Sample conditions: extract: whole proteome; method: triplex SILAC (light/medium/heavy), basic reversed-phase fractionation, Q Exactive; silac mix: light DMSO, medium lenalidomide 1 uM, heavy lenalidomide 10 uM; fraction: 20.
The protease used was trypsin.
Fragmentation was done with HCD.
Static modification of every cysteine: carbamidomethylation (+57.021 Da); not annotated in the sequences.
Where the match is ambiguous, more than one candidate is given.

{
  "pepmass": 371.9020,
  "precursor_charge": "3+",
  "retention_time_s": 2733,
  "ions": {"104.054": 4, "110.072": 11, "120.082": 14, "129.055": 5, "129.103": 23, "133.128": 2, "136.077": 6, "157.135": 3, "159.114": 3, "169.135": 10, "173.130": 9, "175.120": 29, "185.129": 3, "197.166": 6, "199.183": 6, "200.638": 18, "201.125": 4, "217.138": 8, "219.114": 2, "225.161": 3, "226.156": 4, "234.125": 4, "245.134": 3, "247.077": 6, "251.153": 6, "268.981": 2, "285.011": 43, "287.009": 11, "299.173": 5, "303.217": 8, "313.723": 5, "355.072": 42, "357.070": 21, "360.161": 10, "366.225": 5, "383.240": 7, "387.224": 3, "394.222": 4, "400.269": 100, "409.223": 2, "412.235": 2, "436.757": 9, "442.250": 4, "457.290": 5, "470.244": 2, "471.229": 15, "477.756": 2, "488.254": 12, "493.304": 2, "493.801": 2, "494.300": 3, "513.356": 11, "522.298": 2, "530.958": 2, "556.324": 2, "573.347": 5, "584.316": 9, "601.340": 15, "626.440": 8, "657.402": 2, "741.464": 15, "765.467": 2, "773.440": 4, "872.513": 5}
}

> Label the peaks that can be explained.
175.120 y1+ +R, 303.217 y2+ +K, 400.269 y3+ +P, 200.638 y3++, 513.356 y4+ +L, 626.440 y5+ +L, 313.723 y5++, 741.464 y6+ +D, 872.513 y7+ +M, 436.757 y7++, 493.304 y8++ +L, 488.254 b4+, 601.340 b5+ +L, 383.240 y3-NH3+, 225.161 b2-NH3+, 470.244 b4-H2O+, 471.229 b4-NH3+, 584.316 b5-NH3+, 573.347 a5+, 366.225 prec-NH3+++, 217.138 int LM-CO, 226.156 int PK, 245.134 int LM, 247.077 int MD, 360.161 int LMD, 104.054 imm. M, 493.801 y8++ M+1

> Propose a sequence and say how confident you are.
KLMDLLPKR (0.99)

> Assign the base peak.
The identity of the m/z 400.269 peak is y3+: the last 3 residues (PKR), charge 1+.

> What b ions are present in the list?
b4 and b5.

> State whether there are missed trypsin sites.
Total missed: 2 (after K1 and K8).

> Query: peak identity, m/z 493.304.
Ion: y8++. m/z: 493.304. Corresponds to the last 8 residues (LMDLLPKR), charge 2+.